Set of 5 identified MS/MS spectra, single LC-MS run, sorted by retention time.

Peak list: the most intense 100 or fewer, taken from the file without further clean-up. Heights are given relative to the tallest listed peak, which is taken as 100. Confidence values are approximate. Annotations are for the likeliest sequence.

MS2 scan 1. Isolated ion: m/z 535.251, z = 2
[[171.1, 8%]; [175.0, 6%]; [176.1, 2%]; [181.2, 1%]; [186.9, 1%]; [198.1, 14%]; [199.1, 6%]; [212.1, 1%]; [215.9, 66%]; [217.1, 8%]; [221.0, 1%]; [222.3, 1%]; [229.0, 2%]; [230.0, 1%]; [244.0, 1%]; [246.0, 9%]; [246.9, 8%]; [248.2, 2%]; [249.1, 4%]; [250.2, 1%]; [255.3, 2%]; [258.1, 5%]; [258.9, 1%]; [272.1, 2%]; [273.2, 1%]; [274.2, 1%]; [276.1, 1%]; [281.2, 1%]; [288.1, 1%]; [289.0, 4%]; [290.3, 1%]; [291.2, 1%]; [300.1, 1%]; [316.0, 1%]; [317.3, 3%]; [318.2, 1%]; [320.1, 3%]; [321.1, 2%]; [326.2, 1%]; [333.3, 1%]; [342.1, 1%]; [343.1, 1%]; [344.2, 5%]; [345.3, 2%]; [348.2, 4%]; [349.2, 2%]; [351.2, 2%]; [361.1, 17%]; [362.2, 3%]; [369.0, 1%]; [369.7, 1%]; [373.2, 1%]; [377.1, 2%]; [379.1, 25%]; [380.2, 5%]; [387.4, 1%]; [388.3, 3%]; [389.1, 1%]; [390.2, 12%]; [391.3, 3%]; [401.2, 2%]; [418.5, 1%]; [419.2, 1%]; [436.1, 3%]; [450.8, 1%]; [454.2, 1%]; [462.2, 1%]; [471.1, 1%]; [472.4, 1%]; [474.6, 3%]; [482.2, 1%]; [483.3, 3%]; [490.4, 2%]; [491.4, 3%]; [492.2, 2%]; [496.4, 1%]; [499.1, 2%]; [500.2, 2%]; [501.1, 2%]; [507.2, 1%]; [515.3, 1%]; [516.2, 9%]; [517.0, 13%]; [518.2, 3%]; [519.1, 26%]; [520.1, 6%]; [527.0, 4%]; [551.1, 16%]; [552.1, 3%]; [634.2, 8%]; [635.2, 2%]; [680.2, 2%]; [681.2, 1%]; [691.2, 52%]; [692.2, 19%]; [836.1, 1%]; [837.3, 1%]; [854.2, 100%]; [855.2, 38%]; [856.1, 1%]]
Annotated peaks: 175.0 = y1 +R, 289.0 = y2 +N, 390.2 = y3 +T, 519.1 = y4 +E, 634.2 = y5 +D, 691.2 = y6 +G, 854.2 = y7 +Y, 215.9 = b2 +SK, 379.1 = b3 +Y, 436.1 = b4 +G, 551.1 = b5 +D, 680.2 = b6 +E, 198.1 = b2-H2O, 361.1 = b3-H2O, 380.2 = b3 isotope, 391.3 = y3 isotope, 520.1 = y4 isotope, 552.1 = b5 isotope, 635.2 = y5 isotope, 681.2 = b6 isotope, 692.2 = y6 isotope, 855.2 = y7 isotope
Proposed peptide: SKYGDETNR
Match probability: 99%

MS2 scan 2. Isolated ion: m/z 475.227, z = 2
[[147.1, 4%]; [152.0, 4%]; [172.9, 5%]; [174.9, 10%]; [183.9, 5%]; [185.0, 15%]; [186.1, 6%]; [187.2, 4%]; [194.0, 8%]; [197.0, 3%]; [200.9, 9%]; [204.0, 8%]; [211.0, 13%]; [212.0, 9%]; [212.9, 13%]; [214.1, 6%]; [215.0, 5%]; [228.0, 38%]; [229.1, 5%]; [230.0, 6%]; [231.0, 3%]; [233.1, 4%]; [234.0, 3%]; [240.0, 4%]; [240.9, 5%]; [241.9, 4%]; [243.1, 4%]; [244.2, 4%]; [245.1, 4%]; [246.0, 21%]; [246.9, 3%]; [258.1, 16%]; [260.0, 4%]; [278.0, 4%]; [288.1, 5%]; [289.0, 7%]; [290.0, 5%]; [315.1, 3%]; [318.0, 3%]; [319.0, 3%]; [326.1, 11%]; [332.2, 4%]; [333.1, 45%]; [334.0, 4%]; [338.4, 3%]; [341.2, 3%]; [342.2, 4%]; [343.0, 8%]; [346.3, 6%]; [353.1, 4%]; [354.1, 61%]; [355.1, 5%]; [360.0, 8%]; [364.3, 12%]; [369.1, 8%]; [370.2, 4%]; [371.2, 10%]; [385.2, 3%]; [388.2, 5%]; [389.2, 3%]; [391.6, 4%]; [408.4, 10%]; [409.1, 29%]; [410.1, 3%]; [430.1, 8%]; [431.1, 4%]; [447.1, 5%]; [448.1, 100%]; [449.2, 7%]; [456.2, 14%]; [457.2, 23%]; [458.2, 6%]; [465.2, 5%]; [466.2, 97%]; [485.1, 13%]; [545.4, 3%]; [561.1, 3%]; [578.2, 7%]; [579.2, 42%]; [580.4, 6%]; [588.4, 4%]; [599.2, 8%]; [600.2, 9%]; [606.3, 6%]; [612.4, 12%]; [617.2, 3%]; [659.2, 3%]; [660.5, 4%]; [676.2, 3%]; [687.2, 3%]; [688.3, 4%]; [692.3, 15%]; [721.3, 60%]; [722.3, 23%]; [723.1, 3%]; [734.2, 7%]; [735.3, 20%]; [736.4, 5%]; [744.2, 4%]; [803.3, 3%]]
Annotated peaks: 174.9 = y1 +R, 246.0 = y2 +A, 333.1 = y3 +S, 448.1 = y4 +D, 579.2 = y5 +M, 692.3 = y6 +L, 258.1 = b2 +QE, 371.2 = b3 +L, 617.2 = b5 +MD, 228.0 = y2-H2O, 315.1 = y3-H2O, 430.1 = y4-H2O, 803.3 = y7-H2O, 240.0 = b2-H2O, 240.9 = b2-NH3, 353.1 = b3-H2O, 354.1 = b3-NH3, 485.1 = b4-NH3, 599.2 = b5-H2O, 600.2 = b5-NH3, 687.2 = b6-NH3, 230.0 = a2, 343.0 = a3, 466.2 = p-H2O^2, 355.1 = b3-NH3 isotope, 449.2 = y4 isotope, 580.4 = y5 isotope
Proposed peptide: QELMDSAR
Match probability: 99%

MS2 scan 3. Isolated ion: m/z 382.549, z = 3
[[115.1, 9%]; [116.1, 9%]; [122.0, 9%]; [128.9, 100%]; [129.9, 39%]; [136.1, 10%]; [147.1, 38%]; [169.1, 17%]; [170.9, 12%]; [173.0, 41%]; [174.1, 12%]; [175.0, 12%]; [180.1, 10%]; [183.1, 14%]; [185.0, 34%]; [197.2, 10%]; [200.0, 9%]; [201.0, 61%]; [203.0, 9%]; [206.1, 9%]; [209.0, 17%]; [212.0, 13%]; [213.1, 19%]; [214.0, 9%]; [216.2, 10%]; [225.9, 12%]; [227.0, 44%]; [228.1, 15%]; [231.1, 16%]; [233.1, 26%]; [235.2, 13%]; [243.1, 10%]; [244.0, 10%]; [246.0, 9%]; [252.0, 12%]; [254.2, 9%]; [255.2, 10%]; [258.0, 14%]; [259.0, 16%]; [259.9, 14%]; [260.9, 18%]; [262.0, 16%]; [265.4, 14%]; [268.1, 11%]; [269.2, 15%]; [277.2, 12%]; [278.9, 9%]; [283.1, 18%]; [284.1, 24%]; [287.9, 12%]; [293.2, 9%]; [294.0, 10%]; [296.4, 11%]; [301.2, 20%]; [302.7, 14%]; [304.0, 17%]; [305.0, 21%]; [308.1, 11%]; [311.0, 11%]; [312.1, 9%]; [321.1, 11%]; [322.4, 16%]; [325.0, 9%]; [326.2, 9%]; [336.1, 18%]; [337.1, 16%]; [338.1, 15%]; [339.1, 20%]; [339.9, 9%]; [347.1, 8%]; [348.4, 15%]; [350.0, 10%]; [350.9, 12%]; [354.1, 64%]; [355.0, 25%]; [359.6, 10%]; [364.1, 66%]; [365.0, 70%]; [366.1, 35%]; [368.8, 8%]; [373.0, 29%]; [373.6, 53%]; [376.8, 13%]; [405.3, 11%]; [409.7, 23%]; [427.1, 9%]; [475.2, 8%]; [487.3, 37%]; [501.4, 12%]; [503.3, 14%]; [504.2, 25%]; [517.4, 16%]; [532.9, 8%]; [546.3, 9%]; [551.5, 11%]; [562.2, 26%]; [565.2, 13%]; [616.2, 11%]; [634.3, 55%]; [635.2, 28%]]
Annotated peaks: 301.2 = y5^2 or a3
Proposed peptide: QSISEAINKR
Match probability: 90%

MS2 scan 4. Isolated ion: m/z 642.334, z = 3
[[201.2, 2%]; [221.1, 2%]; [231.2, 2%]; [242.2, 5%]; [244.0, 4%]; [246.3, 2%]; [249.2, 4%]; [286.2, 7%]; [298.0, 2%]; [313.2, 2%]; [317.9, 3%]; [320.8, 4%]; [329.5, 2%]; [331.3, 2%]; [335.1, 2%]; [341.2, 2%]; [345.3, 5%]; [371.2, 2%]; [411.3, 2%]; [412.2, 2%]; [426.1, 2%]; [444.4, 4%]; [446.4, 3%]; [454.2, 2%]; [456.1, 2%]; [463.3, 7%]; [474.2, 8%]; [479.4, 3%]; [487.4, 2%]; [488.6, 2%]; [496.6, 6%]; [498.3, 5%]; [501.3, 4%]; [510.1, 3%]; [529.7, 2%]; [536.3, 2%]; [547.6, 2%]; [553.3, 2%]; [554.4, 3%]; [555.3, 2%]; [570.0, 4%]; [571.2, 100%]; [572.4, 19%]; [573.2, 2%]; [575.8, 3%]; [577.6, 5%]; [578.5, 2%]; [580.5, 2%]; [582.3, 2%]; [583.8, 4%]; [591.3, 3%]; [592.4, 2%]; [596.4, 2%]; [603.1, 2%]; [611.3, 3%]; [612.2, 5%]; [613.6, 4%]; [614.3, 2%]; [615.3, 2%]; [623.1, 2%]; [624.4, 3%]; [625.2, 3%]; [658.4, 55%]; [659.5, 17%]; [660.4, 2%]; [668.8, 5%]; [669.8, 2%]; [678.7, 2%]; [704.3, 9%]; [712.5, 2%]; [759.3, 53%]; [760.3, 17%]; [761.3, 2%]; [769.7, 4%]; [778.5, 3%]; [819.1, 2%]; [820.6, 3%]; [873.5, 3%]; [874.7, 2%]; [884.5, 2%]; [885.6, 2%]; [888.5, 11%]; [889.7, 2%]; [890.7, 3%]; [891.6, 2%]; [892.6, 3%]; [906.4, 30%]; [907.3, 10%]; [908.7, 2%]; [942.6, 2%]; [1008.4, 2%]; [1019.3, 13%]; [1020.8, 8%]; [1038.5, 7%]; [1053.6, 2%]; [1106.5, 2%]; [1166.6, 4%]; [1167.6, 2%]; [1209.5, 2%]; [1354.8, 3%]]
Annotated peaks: 246.3 = y2 +AR, 345.3 = y3 +V, 474.2 = y4 +E, 571.2 = y5 +P, 658.4 = y6 +S, 759.3 = y7 +T, 611.3 = y11^2, 242.2 = b2 +LK, 704.3 = b6, 1166.6 = b10, 583.8 = b10^2, 1354.8 = b12 +TS, 888.5 = y8-H2O or b8-H2O, 1019.3 = b9 or y9, 572.4 = y5 isotope, 659.5 = y6 isotope, 760.3 = y7 isotope, 1167.6 = b10 isotope
Proposed peptide: LKNGYQDSLFTSPEVAR
Match probability: 99%

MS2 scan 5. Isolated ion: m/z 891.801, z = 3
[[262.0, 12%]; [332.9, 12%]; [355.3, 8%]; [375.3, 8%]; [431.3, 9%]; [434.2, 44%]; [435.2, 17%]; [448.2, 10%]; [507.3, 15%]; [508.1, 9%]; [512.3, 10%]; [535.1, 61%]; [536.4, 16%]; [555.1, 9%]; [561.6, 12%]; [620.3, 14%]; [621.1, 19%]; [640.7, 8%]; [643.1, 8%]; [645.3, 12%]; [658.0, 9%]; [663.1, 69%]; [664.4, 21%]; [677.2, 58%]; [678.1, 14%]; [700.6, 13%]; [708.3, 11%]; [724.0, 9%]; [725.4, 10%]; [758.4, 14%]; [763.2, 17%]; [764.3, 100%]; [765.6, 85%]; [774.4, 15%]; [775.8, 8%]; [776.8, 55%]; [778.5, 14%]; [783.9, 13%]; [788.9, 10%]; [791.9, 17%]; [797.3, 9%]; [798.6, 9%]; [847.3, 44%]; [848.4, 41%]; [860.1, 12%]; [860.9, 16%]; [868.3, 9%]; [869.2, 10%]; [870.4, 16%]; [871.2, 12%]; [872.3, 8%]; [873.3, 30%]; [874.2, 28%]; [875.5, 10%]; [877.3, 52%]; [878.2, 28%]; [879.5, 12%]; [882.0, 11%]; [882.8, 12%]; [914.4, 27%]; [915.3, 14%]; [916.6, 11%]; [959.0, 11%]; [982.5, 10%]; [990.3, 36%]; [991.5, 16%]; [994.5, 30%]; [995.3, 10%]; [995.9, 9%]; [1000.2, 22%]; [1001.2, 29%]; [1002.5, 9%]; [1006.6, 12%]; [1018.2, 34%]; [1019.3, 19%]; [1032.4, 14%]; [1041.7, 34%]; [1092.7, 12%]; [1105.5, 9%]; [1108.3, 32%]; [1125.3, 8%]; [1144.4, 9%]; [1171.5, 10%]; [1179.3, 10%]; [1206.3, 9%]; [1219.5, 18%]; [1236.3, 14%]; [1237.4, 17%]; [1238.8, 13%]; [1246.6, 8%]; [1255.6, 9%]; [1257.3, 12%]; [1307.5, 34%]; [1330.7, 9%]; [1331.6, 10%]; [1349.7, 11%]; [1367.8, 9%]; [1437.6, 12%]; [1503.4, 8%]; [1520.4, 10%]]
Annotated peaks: 332.9 = y3 +SAR, 448.2 = y4 +D, 535.1 = y5 +S, 663.1 = y6 +Q, 847.3 = y8 +AL, 1108.3 = y10 +NF, 1236.3 = y11 +Q, 1307.5 = y12 +A, 914.4 = b9, 1437.6 = b14, 1219.5 = y11-NH3, 994.5 = y9 or b10-NH3, 915.3 = b9 isotope
Proposed peptide: RLGTLTGNTPLNQAQNFALQSDSAR
Match probability: 99%

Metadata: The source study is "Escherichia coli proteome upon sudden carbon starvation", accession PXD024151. The sample was sourced from Escherichia coli. The sample: material: cells. The digesting enzyme was trypsin. Instrument = LTQ Orbitrap Elite; fragmentation = CID. Fragment m/z values are accurate only to about 0.5.